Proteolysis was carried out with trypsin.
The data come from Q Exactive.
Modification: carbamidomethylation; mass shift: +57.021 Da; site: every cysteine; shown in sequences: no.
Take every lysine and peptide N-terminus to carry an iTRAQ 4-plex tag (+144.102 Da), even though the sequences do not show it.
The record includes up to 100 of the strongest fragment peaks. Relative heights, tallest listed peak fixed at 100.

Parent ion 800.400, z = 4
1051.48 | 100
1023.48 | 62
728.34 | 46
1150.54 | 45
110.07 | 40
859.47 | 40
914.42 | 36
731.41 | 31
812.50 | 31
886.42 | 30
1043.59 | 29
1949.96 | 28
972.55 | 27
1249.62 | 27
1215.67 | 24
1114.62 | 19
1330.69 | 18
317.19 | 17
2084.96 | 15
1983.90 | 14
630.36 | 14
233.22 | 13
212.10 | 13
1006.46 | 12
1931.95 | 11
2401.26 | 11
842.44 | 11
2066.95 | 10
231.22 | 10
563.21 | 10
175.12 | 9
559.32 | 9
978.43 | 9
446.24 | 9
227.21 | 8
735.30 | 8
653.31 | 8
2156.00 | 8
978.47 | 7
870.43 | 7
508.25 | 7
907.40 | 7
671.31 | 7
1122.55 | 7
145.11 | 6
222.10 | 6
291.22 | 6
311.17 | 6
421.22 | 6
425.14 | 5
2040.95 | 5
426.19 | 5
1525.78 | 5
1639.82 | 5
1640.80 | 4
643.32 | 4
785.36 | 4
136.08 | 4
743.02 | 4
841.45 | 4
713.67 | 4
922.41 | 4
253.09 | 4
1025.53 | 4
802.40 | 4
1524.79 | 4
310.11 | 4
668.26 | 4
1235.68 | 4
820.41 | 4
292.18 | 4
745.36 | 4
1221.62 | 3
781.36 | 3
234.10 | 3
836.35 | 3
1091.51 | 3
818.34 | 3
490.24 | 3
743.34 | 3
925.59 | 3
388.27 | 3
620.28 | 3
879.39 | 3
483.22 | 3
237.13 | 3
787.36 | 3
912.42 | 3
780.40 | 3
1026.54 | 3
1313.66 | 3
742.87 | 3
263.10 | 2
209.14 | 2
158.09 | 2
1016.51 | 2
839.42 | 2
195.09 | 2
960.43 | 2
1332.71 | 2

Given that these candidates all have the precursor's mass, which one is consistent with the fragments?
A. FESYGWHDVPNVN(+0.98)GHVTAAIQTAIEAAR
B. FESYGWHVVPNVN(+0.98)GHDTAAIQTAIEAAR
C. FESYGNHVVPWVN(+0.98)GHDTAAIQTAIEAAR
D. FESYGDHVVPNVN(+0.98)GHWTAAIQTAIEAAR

Which one? B, FESYGWHVVPNVN(+0.98)GHDTAAIQTAIEAAR.

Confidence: probable
Assigned peaks: 110.07 is H immonium, 136.08 is Y immonium, 145.11 is tag ion, 158.09 is y(1)-NH3, 175.12 is y(1), 195.09 is internal GH, 209.14 is internal HV-CO, 212.10 is internal PN, 237.13 is internal HV, 253.09 is internal HD, 292.18 is b(1), 310.11 is internal N(+0.98)GH, 311.17 is internal VPN, 317.19 is y(3), 421.22 is b(2), 425.14 is internal N(+0.98)GHD, 446.24 is y(4), 483.22 is internal PNVN(+0.98)G, 490.24 is b(3)-H2O, 508.25 is b(3), 559.32 is y(5), 620.28 is internal PNVN(+0.98)GH, 630.36 is y(6), 643.32 is a(4), 653.31 is b(4)-H2O, 671.31 is b(4), 728.34 is b(5), 731.41 is y(7), 743.02 is b(19)(3+), 780.40 is b(12)(2+), 820.41 is y(16)(2+), 841.45 is y(8)-H2O, 842.44 is y(8)-NH3, 859.47 is y(8), 886.42 is a(6), 914.42 is b(6), 972.55 is y(9), 1016.51 is y(20)-NH3(2+), 1023.48 is a(7), 1043.59 is y(10), 1051.48 is b(7), 1114.62 is y(11), 1122.55 is a(8), 1150.54 is b(8), 1215.67 is y(12), 1221.62 is a(9), 1249.62 is b(9), 1313.66 is y(13)-NH3, 1330.69 is y(13), 1524.79 is y(15), 1525.78 is y(15) 13C, 1639.82 is y(16), 1931.95 is y(19)-H2O, 1949.96 is y(19), 1983.90 is b(16), 2066.95 is b(17)-H2O, 2084.96 is b(17), 2156.00 is b(18)